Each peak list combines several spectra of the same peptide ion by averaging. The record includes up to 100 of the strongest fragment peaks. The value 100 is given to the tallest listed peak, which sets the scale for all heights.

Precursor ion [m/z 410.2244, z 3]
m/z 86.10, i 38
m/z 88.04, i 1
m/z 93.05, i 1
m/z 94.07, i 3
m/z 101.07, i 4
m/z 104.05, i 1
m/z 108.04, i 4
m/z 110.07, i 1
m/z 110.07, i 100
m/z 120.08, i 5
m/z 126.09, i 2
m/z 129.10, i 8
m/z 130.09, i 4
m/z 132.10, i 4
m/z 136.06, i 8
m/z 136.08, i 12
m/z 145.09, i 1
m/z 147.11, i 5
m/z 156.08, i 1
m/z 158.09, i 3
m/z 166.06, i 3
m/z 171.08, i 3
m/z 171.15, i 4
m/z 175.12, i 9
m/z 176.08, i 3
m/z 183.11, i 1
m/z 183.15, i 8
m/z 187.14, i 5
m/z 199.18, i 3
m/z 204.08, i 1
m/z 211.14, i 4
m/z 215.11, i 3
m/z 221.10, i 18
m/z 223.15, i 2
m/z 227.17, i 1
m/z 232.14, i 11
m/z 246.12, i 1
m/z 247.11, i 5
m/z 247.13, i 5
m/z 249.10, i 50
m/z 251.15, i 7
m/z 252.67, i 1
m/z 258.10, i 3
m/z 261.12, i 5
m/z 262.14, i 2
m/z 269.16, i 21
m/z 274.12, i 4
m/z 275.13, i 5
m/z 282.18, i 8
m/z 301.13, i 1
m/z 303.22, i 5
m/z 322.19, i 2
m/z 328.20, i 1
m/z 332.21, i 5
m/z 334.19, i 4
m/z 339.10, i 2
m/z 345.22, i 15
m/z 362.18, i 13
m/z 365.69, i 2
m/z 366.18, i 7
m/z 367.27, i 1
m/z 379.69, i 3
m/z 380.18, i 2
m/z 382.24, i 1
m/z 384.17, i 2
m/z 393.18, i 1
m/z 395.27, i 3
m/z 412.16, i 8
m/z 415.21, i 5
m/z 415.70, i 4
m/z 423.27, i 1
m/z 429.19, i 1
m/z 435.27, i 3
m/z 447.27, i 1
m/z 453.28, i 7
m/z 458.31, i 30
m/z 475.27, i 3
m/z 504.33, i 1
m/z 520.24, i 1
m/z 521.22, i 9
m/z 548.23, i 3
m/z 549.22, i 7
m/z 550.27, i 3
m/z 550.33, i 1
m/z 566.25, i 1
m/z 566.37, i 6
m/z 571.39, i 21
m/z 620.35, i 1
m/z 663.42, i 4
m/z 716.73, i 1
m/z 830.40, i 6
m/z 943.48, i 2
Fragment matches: imm. H 110.07, imm. L/I 86.10, y2 269.16, imm. Y 136.08, PL-CO internal 183.15, PLA internal 282.18, b3-NH3 412.16, b4-NH3 549.22, y2-H2O 251.15, y4 453.28, b7-NH3 830.40, y5 566.37, y6^2+ 332.21, HH internal 275.13, b7-H2O^2+ 415.21, HH-CO internal 247.13, b2-H2O 274.12, y1 132.10, a1 101.07, PL internal 211.14, b7-NH3^2+ 415.70, y6 663.42, b4-H2O 548.23, PLAI internal 395.27, b6-H2O^2+ 379.69, y4-H2O 435.27, b6-NH3^2+ 380.18, b8-NH3 943.48, AIH internal 322.19, b3 429.19, YH internal 301.13, b4 566.25, y3 382.24
Shortlist: {"QYHHPLAIHL": 0.99}
Molecular formula: C58H85N17O13; Calculated mass: 1227.6513 Da; Share of listed intensity explained: 49%; From protein: D-tagatose-1,6-bisphosphate aldolase subunit GatY (gatY, P0C8J6); Position in protein: 72-81; Order taken from the database: Q1-H3

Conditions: The sample analysed here came from Escherichia coli. The peptide ions were fragmented by HCD.